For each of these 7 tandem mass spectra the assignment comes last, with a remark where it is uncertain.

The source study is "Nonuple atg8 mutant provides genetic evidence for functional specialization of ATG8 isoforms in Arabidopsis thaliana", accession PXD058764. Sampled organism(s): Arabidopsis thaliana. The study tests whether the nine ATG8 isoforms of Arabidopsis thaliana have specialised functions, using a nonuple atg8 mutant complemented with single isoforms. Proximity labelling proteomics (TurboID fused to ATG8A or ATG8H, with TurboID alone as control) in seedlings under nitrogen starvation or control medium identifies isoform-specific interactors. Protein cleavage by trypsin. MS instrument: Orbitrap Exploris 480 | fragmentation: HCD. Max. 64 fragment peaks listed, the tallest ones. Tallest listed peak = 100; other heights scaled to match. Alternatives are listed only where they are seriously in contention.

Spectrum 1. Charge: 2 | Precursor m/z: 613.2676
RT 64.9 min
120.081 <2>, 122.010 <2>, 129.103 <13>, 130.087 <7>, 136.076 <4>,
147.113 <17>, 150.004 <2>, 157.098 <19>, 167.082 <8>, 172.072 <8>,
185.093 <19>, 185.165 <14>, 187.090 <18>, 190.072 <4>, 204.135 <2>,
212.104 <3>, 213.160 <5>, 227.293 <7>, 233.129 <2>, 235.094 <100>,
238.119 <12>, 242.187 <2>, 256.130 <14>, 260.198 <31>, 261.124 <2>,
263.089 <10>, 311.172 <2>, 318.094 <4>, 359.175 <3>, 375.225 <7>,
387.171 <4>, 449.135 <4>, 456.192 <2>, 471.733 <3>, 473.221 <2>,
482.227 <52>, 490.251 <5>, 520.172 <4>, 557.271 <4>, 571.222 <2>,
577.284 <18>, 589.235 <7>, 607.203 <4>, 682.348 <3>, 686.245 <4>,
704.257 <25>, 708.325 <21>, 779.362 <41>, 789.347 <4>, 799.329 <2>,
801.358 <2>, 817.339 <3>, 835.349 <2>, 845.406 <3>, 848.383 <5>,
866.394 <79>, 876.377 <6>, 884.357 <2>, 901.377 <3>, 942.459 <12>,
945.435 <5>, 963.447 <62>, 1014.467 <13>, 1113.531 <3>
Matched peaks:
* 235.09 = a2
* 866.39 = y8
* 963.45 = y9
* 482.23 = y9^2
* 779.36 = y7
* 260.20 = y2
* 708.33 = y6
* 185.09 = int. PS
* 157.10 = int. PS-CO
* 577.28 = y5
* 147.11 = y1
* 256.13 = int. PSA
* 129.10 = y1-H2O
* 238.12 = int. PSA-H2O
* 263.09 = b2
* 167.08 = int. PS-H2O
* 130.09 = y1-NH3
* 375.23 = y3
* 848.38 = y8-H2O
* 945.44 = y9-H2O
* 490.25 = y4
* 449.14 = int. MSDD
* 318.09 = int. SDD
* 387.17 = int. PSAM
* 242.19 = y2-H2O
* 473.22 = y4-NH3
* 122.01 = a1
Sequences that fit:
1. C[Methylthio]IPSAMSDDLK - 99%
Formula: C49H84N12O18S3
Backbone bonds with an ion: 9 of 10

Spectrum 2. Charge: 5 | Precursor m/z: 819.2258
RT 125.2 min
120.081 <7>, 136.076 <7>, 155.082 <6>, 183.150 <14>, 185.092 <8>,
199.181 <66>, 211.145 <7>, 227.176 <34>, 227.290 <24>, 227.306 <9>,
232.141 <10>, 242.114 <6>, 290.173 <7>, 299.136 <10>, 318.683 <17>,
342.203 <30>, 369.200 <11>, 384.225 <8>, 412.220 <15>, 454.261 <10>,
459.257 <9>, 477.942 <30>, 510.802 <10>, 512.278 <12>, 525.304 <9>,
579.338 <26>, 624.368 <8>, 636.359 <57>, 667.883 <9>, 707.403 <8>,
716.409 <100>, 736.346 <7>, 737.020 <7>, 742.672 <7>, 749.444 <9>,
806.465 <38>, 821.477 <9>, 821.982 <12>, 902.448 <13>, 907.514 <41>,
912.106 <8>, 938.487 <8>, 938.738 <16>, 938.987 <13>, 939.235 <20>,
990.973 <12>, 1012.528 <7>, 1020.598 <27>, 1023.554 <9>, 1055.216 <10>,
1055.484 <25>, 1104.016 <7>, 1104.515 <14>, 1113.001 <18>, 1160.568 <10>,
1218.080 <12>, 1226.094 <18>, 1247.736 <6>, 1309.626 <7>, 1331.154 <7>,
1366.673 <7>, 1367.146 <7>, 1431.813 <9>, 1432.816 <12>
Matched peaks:
* 716.41 = y15^2
* 199.18 = a2
* 636.36 = y6
* 907.51 = y9
* 806.47 = y8
* 227.18 = b2
* 342.20 = b3
* 477.94 = y15^3
* 1020.60 = y10
* 579.34 = y5
* 1226.09 = b22^2
* 318.68 = y6^2
* 412.22 = int. PSGGI
* 183.15 = int. PL-CO
* 821.98 = y17^2 iso1
* 1432.82 = y15 iso1
* 369.20 = y3
* 299.14 = int. PSGG
* 454.26 = y9^2
* 232.14 = y2
* 510.80 = y10^2
* 1431.81 = y15
* 525.30 = int. PSGGII
* 821.48 = y17^2
* 667.88 = y14^2
* 749.44 = y7
* 185.09 = int. PS
* 624.37 = y13^2
* 707.40 = y15-H2O^2
* 120.08 = F immonium
* 290.17 = y5^2
* 136.08 = Y immonium
* 211.15 = int. PL
* 1331.15 = b24^2
* 1247.74 = y13
* 242.11 = int. PGS
* 155.08 = int. PG
Sequences that fit:
1. LLDPGSSFLELSQLAGHELYEEPLPSGGIITGIGPIHGR plus a sodium ion in place of a proton (+21.982 Da), site not determined - 40%

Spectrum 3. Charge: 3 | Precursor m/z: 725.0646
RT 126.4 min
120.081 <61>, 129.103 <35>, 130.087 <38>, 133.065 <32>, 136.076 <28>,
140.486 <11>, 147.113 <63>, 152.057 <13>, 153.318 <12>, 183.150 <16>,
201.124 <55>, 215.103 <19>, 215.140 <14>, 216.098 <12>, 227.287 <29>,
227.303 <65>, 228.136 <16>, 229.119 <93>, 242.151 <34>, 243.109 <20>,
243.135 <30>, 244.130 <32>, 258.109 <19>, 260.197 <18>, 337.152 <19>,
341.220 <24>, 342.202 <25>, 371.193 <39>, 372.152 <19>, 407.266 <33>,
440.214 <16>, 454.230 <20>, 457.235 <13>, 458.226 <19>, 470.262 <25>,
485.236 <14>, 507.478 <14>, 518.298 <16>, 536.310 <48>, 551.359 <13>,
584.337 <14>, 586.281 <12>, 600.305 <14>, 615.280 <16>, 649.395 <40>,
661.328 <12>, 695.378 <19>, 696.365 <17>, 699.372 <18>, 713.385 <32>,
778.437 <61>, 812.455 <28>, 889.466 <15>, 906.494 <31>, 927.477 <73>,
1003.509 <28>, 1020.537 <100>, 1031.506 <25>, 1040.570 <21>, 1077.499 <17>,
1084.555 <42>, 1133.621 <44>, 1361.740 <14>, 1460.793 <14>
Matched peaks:
* 1020.54 = y8
* 229.12 = b2
* 927.48 = b8
* 147.11 = y1
* 778.44 = y6
* 120.08 = F immonium
* 201.12 = a2
* 536.31 = y4
* 1133.62 = y9
* 649.40 = y5
* 371.19 = int. ELQ
* 130.09 = y1-NH3
* 129.10 = y1-H2O
* 242.15 = int. LQ
* 407.27 = y3
* 244.13 = int. SK[Formyl]
* 713.39 = b6
* 906.49 = y7
* 243.14 = int. EL
* 812.46 = b7
* 1003.51 = y8-NH3
* 470.26 = b4
* 342.20 = b3
* 341.22 = int. LLN
* 1040.57 = b9
* 243.11 = int. NQ
* 372.15 = int. NQE
* 695.38 = b6-H2O
* 258.11 = int. QE
* 458.23 = int. ELQS
* 215.10 = int. VD
* 260.20 = y2
* 518.30 = y4-H2O
* 228.14 = int. LN
* 889.47 = y7-NH3
* 485.24 = int. LNQE
* 215.14 = int. EL-CO
* 1361.74 = y11
* 1460.79 = y12
* 216.10 = int. QS
Sequences that fit:
1. VELQSK[Formyl]VDLLNQEIEFLK - 90%
Formula: C98H161N23O32
Backbone bonds with an ion: 15 of 17

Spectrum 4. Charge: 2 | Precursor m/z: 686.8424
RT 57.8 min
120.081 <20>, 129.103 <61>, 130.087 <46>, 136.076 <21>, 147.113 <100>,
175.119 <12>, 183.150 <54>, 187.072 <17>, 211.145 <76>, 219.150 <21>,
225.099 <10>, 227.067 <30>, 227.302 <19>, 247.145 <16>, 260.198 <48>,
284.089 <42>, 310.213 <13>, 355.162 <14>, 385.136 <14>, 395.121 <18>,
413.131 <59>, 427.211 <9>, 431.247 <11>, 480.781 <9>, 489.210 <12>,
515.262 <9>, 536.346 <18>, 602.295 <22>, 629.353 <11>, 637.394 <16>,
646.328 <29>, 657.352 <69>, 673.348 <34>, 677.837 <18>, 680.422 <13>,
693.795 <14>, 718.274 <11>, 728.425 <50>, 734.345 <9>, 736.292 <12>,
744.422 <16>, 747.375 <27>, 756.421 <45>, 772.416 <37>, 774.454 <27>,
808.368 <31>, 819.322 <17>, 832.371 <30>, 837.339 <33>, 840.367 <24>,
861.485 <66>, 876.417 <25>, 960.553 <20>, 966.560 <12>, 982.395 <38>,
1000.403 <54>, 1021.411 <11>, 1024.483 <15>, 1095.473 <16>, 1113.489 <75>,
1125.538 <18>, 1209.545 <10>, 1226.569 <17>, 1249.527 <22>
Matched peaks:
* 147.11 = y1
* 1113.49 = b10
* 861.49 = y7
* 129.10 = y1-H2O
* 413.13 = b4
* 1000.40 = b9
* 260.20 = y2
* 130.09 = y1-NH3
* 284.09 = b3
* 982.40 = b9-H2O
* 837.34 = b8
* 227.07 = b2
* 774.45 = y6
* 136.08 = Y immonium
* 960.55 = y8
* 395.12 = b4-H2O
* 536.35 = y4
* 677.84 = precursor-H2O^2
* 187.07 = int. GE
* 1226.57 = b11
* 819.32 = b8-H2O
* 637.39 = y5
* 1095.47 = b10-H2O
* 385.14 = a4
* 736.29 = b7
* 489.21 = int. SHTY
* 431.25 = y7^2
* 1209.55 = b11-NH3
* 225.10 = int. SH
* 480.78 = y8^2
* 515.26 = int. HTYI
Sequences that fit:
1. EN[Ammonia-loss]GEVSHTYIIK - 70%

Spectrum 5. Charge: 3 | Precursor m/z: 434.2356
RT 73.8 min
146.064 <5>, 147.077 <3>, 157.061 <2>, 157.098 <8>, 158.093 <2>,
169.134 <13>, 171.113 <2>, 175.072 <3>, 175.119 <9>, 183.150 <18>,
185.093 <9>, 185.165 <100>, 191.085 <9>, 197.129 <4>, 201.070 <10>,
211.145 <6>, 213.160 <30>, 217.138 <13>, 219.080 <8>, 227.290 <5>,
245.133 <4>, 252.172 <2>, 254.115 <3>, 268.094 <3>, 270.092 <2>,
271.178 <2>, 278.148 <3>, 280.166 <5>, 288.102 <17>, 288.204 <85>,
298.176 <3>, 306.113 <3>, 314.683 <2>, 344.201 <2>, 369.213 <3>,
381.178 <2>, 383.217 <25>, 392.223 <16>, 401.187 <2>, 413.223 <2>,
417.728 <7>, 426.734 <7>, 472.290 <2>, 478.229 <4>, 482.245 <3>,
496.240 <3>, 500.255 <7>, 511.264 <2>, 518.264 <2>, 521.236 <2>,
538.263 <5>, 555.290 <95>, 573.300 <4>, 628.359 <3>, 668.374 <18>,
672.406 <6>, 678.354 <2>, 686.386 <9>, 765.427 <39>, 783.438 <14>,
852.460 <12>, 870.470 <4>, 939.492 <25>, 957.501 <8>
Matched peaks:
* 185.17 = a2
* 555.29 = y5-H2O
* 288.20 = y2
* 765.43 = y7-H2O
* 213.16 = b2
* 383.22 = y7-H2O^2
* 939.49 = y9-H2O
* 183.15 = int. PL-CO
* 668.37 = y6-H2O
* 288.10 = int. MSS-H2O
* 392.22 = y7^2
* 783.44 = y7
* 217.14 = int. IM-CO
* 852.46 = y8-H2O
* 201.07 = int. MS-H2O
* 191.09 = int. MS-CO
* 686.39 = y6
* 185.09 = int. SP
* 175.12 = y1
* 219.08 = int. MS
* 957.50 = y9
* 157.10 = int. SP-CO
* 500.26 = b5-H2O
* 426.73 = y8-H2O^2
* 211.15 = int. PL
* 280.17 = int. SPL-H2O
* 245.13 = int. IM
* 573.30 = y5
* 870.47 = y8
* 278.15 = y5-H2O^2
* 496.24 = int. PLST[Dehydrated]D
* 147.08 = int. SS-CO
* 298.18 = int. SPL
* 175.07 = int. SS
* 306.11 = int. MSS
* 518.26 = b5
* 344.20 = b3
* 271.18 = y2-NH3
* 158.09 = y1-NH3
* 157.06 = int. SS-H2O
* 413.22 = b4-H2O
Sequences that fit:
1. VIMSSPLST[Dehydrated]DLR - 40%
2. VIMSSPLS[Dehydrated]TDLR - 25%
3. VIMSSPLSTD[Dehydrated]LR - 20%

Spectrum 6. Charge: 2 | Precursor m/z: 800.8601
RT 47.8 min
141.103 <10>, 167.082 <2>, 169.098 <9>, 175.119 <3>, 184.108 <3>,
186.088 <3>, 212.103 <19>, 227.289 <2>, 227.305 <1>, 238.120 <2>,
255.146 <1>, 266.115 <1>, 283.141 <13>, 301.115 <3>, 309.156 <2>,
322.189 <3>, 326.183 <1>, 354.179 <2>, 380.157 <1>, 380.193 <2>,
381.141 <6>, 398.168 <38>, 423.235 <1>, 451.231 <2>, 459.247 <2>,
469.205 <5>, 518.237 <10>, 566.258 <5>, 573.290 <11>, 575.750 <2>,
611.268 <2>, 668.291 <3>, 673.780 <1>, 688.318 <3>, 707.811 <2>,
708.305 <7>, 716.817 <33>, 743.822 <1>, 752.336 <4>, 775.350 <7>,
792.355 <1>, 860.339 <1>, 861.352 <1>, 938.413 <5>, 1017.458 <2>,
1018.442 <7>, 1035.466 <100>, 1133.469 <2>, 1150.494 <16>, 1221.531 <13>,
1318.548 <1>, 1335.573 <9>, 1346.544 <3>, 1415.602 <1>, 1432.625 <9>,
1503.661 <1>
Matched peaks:
* 1035.47 = y8
* 398.17 = int. PNAD
* 716.82 = y12^2
* 212.10 = int. PN
* 1150.49 = y9
* 283.14 = int. APN
* 1221.53 = y10
* 573.29 = y4
* 518.24 = y8^2
* 141.10 = a2
* 169.10 = b2
* 1432.63 = y12
* 1335.57 = y11
* 775.35 = y6
* 708.31 = y12-NH3^2
* 1018.44 = y8-NH3
* 938.41 = y7
* 566.26 = b6
* 752.34 = y13^2
* 186.09 = int. NA
* 184.11 = int. PN-CO
* 322.19 = y2
* 175.12 = y1
* 668.29 = y11^2
* 688.32 = y5
* 301.12 = int. NAD
* 1017.46 = y8-H2O
* 451.23 = b5
* 707.81 = y12-H2O^2
* 459.25 = y3
* 575.75 = y9^2
* 380.19 = b4
* 611.27 = y10^2
* 354.18 = int. APNA
* 1133.47 = y9-NH3
* 423.24 = a5
* 1415.60 = y12-NH3
* 1503.66 = y13
* 792.36 = precursor-NH3^2
* 1318.55 = y11-NH3
* 743.82 = y13-NH3^2
Sequences that fit:
1. PAPNADPYSDNHFR - 99%
Formula: C70H97N21O23
Backbone bonds with an ion: 13 of 13

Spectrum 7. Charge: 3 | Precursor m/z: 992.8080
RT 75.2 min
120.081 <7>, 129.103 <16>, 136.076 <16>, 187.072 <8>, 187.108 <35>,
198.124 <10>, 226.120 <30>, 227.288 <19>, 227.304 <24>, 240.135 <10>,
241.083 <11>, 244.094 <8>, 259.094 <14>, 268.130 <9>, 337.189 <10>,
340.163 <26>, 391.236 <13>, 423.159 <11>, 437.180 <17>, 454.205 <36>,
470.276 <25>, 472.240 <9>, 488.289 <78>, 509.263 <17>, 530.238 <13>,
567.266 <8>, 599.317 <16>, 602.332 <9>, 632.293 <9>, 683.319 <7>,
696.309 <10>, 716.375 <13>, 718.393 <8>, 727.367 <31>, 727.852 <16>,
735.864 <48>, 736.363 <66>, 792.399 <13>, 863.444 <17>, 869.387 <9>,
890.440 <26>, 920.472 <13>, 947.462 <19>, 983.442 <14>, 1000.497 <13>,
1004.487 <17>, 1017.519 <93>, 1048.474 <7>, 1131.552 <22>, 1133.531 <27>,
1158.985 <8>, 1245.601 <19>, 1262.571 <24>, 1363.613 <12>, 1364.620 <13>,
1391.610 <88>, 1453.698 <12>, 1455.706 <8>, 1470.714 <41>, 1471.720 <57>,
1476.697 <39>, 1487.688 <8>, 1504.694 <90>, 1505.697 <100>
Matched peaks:
* 1505.70 = b13 iso1
* 1017.52 = y9
* 1504.69 = b13
* 1391.61 = b12
* 488.29 = y4
* 736.36 = y13^2 iso1
* 1471.72 = y13 iso1
* 735.86 = y13^2
* 1470.71 = y13
* 1476.70 = a13
* 454.21 = int. PQNN
* 226.12 = int. PQ
* 1133.53 = b10
* 340.16 = int. PQN
* 890.44 = b7
* 470.28 = b4
* 1262.57 = b11
* 1131.55 = y10
* 1245.60 = y11
* 947.46 = b8
* 1004.49 = b9
* 509.26 = y9^2
* 863.44 = y7
* 599.32 = b5
* 129.10 = y1-H2O
* 136.08 = Y immonium
* 259.09 = int. EE
* 1364.62 = a12 iso1
* 1000.50 = y9-NH3
* 391.24 = y3
* 920.47 = y8
* 792.40 = y14^2
* 530.24 = int. PGFNN
* 716.38 = y6
* 1453.70 = y13-NH3
* 1363.61 = a12
* 241.08 = int. EE-H2O
* 696.31 = b12^2
* 198.12 = int. PQ-CO
* 602.33 = y5
* 567.27 = b10^2
* 187.07 = int. GE
* 244.09 = int. GGE
* 120.08 = F immonium
Sequences that fit:
1. RALEEQYGGEEELPQNNPGFNNPPFK as its M+2 isotope - 99%
Formula: C131H192N36O44
Backbone bonds with an ion: 18 of 25